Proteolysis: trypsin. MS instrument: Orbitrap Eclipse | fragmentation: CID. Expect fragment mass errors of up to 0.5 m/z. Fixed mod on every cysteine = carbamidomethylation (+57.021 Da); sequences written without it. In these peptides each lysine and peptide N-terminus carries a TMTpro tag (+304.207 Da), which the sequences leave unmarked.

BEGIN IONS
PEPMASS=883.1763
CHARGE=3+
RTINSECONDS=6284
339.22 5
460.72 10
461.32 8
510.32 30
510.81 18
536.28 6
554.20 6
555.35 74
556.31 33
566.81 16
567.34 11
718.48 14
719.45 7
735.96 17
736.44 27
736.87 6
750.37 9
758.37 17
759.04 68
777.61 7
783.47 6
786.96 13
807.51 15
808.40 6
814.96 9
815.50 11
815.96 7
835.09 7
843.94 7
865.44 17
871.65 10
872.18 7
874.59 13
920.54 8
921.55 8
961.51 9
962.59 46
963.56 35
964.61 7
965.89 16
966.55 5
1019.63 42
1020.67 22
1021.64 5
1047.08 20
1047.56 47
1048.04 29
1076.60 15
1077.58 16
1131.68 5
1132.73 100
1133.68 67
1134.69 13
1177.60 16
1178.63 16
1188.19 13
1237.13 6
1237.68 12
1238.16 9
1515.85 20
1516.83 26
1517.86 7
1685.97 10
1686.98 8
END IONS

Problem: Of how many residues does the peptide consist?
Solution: 22 residues long.

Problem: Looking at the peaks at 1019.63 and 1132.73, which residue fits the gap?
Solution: They sit 113.10 apart, and that matches leucine or isoleucine (L/I) (residue mass 113.08).

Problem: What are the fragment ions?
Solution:
ion	m/z
y5	555.35
y6 +Y	718.48
y7 +F	865.44
y8 +P	962.59
y9 +N	1076.60
y10 +T	1177.60
y13 +PQI	1515.85
y13++	758.37
y14++ +L	814.96
b5	750.37
b6 +G	807.51
b7 +L	920.54
b8 +V	1019.63
b8++	510.32
b9 +L	1132.73
b12++ +PQI	736.44
b13++ +T	786.96
b14 +N	1685.97
b16++ +PF	965.89
b17++ +Y	1047.56
b21++	1237.68
b13-H2O++	777.61
b20-H2O++	1178.63
y5 13C	556.31
y6 13C	719.45
b6 13C	808.40
y8 13C	963.56
b8 13C	1020.67
b9 13C	1133.68
b14 13C	1686.98

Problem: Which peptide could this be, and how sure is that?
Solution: STGTVGLVLPQITNPFYPALVR [0.99]